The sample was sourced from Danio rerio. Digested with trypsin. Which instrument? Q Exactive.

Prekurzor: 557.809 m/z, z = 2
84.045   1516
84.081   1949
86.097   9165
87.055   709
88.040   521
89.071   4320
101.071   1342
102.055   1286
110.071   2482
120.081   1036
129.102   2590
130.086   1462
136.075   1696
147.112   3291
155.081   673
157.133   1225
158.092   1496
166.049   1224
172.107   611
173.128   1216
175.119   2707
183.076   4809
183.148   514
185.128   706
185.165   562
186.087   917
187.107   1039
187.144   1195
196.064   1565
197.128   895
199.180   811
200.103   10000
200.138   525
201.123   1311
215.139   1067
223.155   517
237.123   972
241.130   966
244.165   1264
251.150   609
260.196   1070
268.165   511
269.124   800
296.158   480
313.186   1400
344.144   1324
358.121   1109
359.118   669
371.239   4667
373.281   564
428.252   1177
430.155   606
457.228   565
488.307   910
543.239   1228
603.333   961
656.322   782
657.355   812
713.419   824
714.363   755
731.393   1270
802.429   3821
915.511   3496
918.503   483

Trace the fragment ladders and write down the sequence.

For precursor m/z 557.809 and charge 2+: neutral mass 1113.603 Da.

The y series goes from the C-terminus, and its starting value is water plus a proton (19.018):
y1 147.112: +128.094 = K
y2 260.196: +113.084 = L/I
y3 373.281: +113.085 = L/I
y4 488.307: +115.026 = D
y5 603.333: +115.026 = D
y6 731.393: +128.060 = Q
y7 802.429: +71.036 = A
y8 915.511: +113.082 = L/I
Remaining mass between the last y ion and MH+: 199.10 = a gap that may be A + Q (this step gives no order)

Stepping through the b ions from the N-terminus, beginning from a proton (1.007):
b2 200.103: +199.096 = a gap that may be A + Q (this step gives no order)
b3 313.186: +113.083 = L/I

Sequence with mass gaps: [199.096 Da]LAQDDLLK. Any L could be I.

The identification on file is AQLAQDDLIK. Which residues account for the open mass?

- AQ: calculated 199.096, observed 199.096
Peptide mass: 1113.603 Da (calculated).

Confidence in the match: confident, 99%
Interpreted peaks: 84.045: Imm-Q-NH3; 84.081: Imm-K-NH3; 86.097: Imm-L/I; 88.040: Imm-D; 101.071: Imm-Q; 129.102: y1-H2O; 130.086: y1-NH3; 147.112: y1; 157.133: LA-CO internal; 172.107: a2; 183.076: b2-NH3; 185.128: LA internal; 200.103: b2; 260.196: y2; 296.158: b3-NH3; 313.186: b3; 344.144: DDL internal; 359.118: QDD internal; 373.281: y3; 430.155: AQDD internal; 457.228: DDLI internal; 488.307: y4; 603.333: y5; 714.363: y6-NH3; 731.393: y6; 802.429: y7; 915.511: y8